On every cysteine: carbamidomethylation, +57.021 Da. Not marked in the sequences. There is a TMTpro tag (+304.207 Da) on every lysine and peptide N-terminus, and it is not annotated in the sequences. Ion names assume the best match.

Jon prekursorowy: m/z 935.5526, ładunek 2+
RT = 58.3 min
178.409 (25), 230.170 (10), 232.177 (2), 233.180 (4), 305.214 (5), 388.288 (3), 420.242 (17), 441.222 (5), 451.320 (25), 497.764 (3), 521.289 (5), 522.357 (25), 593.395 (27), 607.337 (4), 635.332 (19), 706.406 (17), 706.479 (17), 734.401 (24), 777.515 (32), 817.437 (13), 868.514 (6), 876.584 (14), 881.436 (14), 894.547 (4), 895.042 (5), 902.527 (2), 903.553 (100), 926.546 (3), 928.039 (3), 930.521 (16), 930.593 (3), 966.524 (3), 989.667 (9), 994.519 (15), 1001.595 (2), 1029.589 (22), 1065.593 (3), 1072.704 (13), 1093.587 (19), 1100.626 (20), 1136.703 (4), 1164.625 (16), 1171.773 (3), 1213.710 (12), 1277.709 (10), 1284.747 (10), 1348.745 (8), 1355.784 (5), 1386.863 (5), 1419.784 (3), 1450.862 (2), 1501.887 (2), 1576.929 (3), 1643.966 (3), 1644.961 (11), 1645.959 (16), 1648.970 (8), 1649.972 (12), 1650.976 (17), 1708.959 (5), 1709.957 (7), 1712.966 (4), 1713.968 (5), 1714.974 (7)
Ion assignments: 305.214 = intact tag, 420.242 = b1, 451.320 = y1, 521.289 = b2, 522.357 = y2, 593.395 = y3, 607.337 = a3, 635.332 = b3, 706.406 = a4, 706.479 = y4, 734.401 = b4, 777.515 = y5, 817.437 = b5-CH4SO, 876.584 = y6, 881.436 = b5, 903.553 = precursor-CH4SO(2+), 926.546 = precursor-H2O(2+), 930.521 = b6-CH4SO, 966.524 = a6, 989.667 = y7, 994.519 = b6, 1029.589 = b7-CH4SO, 1065.593 = a7, 1072.704 = y8-CH4SO, 1093.587 = b7, 1100.626 = b8-CH4SO, 1136.703 = y8, 1164.625 = b8, 1171.773 = y9-CH4SO, 1213.710 = b9-CH4SO, 1277.709 = b9, 1284.747 = b10-CH4SO, 1348.745 = b10, 1355.784 = b11-CH4SO, 1386.863 = y11-CH4SO, 1419.784 = b11, 1450.862 = y11
Assignment: DTNVM(ox)LVALAAK
Estimated probability: 0.99
Chemical formula: C70[13C]14H146N16[15N]4O24S; Share of listed intensity explained: 76%; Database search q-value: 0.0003; Measured neutral mass: 1869.091 Da; Stretches of unproven order: none

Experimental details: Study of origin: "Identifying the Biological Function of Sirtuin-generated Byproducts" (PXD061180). In terms of species, the sample is from Homo sapiens. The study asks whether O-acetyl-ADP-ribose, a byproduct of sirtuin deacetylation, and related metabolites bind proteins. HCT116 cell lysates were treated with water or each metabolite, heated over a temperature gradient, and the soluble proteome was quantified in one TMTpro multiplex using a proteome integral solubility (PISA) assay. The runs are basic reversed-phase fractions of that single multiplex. Experimental condition: strain: HCT116; material: cell lysate; extract: soluble fraction after 48-58 °C heat gradient; multiplexed treatments: water control, O-acetyl-ADP-ribose, ADP-ribose, nicotinamide, NAD, AMP (1 mM each). Digest: trypsin. The peptide ions were fragmented by HCD; the mass spectrometer was Orbitrap Fusion Lumos.